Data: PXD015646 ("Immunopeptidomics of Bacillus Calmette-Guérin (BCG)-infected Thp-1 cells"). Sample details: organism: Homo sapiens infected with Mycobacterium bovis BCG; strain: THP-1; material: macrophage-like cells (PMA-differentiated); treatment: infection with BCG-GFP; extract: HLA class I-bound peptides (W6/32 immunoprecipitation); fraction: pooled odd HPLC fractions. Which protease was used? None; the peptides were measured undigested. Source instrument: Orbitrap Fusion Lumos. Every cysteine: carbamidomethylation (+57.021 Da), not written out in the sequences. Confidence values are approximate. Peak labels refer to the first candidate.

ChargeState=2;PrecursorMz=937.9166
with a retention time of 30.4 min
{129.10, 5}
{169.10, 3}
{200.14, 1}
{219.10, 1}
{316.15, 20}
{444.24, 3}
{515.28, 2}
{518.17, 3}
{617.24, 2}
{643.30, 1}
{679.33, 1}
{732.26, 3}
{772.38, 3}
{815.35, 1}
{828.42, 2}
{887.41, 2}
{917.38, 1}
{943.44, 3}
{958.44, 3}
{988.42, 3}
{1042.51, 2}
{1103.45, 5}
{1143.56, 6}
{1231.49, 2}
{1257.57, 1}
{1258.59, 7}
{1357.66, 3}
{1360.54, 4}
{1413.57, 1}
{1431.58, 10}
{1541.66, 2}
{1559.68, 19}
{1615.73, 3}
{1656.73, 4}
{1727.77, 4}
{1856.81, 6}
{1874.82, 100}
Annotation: y2 +AE at 219.10, y3 +P at 316.15, y4 +K at 444.24, y5 +A at 515.28, y8 +GAE at 772.38, y9 +D at 887.41, y10 +A at 958.44, y12 +GK at 1143.56, y13 +D at 1258.59, y14 +V at 1357.66, y14^2 at 679.33, y16 +EE at 1615.73, b5 at 518.17, b6 +V at 617.24, b7 +D at 732.26, b9 +GK at 917.38, b10 +A at 988.42, b11 +D at 1103.45, b14 +GAE at 1360.54, b15 +A at 1431.58, b16 +K at 1559.68, b17 +P at 1656.73, b18 +A at 1727.77, b15-H2O at 1413.57, b16-H2O at 1541.66, precursor at 1874.82, int PA at 169.10, int KA at 200.14
Leading candidate: GSDEEVDGKADGAEAKPAE
Conf.: very high
Runners-up: n/a
Modified residues: none
Calculated monoisotopic mass: 1873.8177 Da
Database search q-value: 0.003
Observed mass: 1873.819 Da